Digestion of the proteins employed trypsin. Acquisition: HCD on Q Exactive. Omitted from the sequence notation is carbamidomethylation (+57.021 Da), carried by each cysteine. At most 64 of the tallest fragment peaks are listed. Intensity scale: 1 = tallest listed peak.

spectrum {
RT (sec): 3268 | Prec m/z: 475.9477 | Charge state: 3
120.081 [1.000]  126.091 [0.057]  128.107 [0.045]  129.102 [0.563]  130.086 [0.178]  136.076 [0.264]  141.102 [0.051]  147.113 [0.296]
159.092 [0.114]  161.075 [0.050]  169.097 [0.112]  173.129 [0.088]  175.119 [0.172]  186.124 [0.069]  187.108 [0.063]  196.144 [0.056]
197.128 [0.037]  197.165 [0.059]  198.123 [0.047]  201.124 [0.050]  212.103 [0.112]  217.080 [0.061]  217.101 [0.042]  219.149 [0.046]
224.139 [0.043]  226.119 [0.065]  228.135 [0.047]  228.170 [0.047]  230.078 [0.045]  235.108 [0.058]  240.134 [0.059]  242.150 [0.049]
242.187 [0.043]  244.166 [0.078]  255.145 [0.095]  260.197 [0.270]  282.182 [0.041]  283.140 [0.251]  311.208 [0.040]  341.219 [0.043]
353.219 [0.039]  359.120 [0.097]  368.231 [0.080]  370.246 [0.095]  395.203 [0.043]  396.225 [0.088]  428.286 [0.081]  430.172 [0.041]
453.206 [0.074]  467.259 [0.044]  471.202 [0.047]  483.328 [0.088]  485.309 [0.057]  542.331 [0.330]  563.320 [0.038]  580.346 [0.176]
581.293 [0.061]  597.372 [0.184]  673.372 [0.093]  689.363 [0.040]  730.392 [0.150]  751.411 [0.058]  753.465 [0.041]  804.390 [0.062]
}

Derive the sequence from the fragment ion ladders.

Given a precursor m/z of 475.9477 and a charge of 3+, the neutral mass equals 1424.821 Da.

y ions: C-terminus first, starting mass water plus a proton (19.018):
y1 147.113: +128.095 = K
y2 260.197: +113.084 = L/I
y4 428.286: +168.089 = possibly A + P
y5 485.309: +57.023 = G
y6 542.331: +57.022 = G
y7 673.372: +131.041 = M
y8 730.392: +57.020 = G
Taking the last y ion from MH+ leaves 695.44 = a gap that this step does not resolve

From a start of one proton (1.007), the b ions read from the N-terminal end:
b(n) 370.246: +369.239 = a gap that this step does not resolve
b(n) 483.328: +113.082 = L/I
b(n) 597.372: +114.044 = N
b(n) 753.465: +156.093 = possibly R, or G + V

Between the cleavages of b 597.372 and y 730.392, by the precursor mass: 99.07 = V

From these steps alone: [gap 369.239]LNVGMGG[gap 168.089]LK. Any L could be I.

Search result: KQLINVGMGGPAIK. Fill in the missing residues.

369.239 Da is KQL, whose residues add up to 369.238.
168.089 Da is PA, whose residues add up to 168.090.
Calculated mass 1424.817 Da; observed 1424.821 Da.

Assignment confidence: firm
Fragment ions:
120.081,b2-H2O 2+
129.102,y1-H2O
130.086,y1-NH3
141.102,PA-CO internal
147.113,y1
169.097,PA internal
212.103,GGP internal
226.119,GPA internal
228.135,IN internal
240.134,b2-NH3
242.150,QL internal
242.187,y2-H2O
260.197,y2
282.182,PAI internal
283.140,GGPA internal
341.219,LIN internal
353.219,b3-NH3
368.231,b7-H2O 2+
370.246,b3
428.286,y4
483.328,b4
485.309,y5
542.331,y6
580.346,b5-NH3
597.372,b5
673.372,y7
730.392,y8
753.465,b7